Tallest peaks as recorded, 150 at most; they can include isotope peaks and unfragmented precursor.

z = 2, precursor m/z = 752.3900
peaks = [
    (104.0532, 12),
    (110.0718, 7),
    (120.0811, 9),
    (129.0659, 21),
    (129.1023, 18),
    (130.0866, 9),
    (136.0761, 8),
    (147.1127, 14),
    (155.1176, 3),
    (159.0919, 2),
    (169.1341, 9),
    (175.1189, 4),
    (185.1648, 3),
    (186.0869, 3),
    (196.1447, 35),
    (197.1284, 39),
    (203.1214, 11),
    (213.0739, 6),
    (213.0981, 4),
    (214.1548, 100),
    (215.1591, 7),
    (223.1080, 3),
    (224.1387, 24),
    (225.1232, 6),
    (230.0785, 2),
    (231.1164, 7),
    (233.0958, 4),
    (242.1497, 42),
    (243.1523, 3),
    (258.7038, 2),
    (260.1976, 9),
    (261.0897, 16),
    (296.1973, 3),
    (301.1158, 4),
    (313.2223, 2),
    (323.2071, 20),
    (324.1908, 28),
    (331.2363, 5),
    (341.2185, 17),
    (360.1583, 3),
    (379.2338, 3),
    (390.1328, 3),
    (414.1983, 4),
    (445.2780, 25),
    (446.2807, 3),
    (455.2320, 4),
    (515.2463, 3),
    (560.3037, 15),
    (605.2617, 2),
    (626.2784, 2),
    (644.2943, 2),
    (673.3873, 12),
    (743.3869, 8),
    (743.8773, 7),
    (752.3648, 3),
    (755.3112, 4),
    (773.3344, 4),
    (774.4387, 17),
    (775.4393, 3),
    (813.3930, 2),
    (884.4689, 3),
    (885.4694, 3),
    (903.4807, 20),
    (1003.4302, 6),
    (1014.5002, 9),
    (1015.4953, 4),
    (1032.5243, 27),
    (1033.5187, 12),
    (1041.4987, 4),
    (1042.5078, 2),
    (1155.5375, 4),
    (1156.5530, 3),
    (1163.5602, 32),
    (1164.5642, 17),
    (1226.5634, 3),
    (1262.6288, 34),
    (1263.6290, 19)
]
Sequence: QIVMEETLDNAIK (99%)
Modified residues: none
Calculated monoisotopic mass: 1502.7650 Da
Mass error: +0.3 ppm
Intensity explained: 76%
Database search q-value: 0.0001
Source protein: C1q domain-containing protein (DPMN_135949, A0A9D4JG89)
Protein positions: 87-99
Residues whose order the peaks leave open: Q1-I2
Peak identities: immonium M at 104.0532, y1-H2O at 129.1023, y1-NH3 at 130.0866, y1 at 147.1127, NA internal at 186.0869, VM-CO internal at 203.1214, a2 at 214.1548, a2+i at 215.1591, b2-H2O at 224.1387, b2-NH3 at 225.1232, DN internal at 230.0785, VM internal at 231.1164, ME-CO internal at 233.0958, b2 at 242.1497, b2+i at 243.1523, y2 at 260.1976, ME internal at 261.0897, DNA internal at 301.1158, a3 at 313.2223, b3-H2O at 323.2071, b3-NH3 at 324.1908, y3 at 331.2363, b3 at 341.2185, VME internal at 360.1583, MEE internal at 390.1328, LDNA internal at 414.1983, y4 at 445.2780, y4+i at 446.2807, b4-NH3 at 455.2320, y5 at 560.3037, y6 at 673.3873, parent-H2O²⁺ at 743.3869, parent-NH3²⁺ at 743.8773, y7 at 774.4387, y7+i at 775.4393, y8 at 903.4807, y9-H2O at 1014.5002, y9-H2O+i at 1015.4953, y9 at 1032.5243, y9+i at 1033.5187, b9-H2O at 1041.4987, b9-H2O+i at 1042.5078, b10-H2O at 1155.5375, y10 at 1163.5602, y10+i at 1164.5642, b11-H2O at 1226.5634, y11 at 1262.6288, y11+i at 1263.6290

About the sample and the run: Sample origin: Dreissena polymorpha. Cleavage enzyme: trypsin. Which instrument? Q Exactive HF.